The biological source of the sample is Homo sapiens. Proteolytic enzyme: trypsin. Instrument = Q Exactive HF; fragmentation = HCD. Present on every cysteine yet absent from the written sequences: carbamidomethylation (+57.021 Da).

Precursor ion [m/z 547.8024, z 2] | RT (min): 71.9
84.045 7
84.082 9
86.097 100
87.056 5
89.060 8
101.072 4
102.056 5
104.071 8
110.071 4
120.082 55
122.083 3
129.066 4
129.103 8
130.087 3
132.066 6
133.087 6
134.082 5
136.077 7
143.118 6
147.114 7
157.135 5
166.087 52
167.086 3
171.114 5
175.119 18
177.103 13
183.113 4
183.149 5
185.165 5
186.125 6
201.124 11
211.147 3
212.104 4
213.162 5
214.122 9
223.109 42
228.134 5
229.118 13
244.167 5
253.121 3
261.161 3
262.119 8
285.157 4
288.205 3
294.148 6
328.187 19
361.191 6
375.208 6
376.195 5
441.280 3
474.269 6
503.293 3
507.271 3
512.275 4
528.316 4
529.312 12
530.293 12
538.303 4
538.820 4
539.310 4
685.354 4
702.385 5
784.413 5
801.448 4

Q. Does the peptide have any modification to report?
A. No modification to report.

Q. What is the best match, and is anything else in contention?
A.
1. LDVLFNVAGF (99%)

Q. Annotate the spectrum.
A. imm. L/I 86.097, imm. N 87.056, int AG-CO 101.072, imm. F 120.082, int AG 129.066, int VA-CO 143.118, y1 166.087, int VA 171.114, int VL-CO 185.165, a2 201.124, int VL 213.162, y2 223.109, int VAG 228.134, b2 229.118, int LF 261.161, int FN 262.119, int NVA 285.157, y3 294.148, b3 328.187, int FNV 361.191, int VLFN 474.269, b6-NH3 685.354, b6 702.385, b7 801.448

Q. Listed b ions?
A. b2, b3, b6 and b7.

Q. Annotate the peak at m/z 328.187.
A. m/z 328.187 is b3: the first 3 residues (LDV), charge 1+.

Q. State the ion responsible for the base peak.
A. Peak m/z 86.097 -> imm. L/I: the immonium ion of leucine or isoleucine.

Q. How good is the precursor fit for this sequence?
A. The theoretical m/z is 547.7977, which gives an error of +8.6 ppm.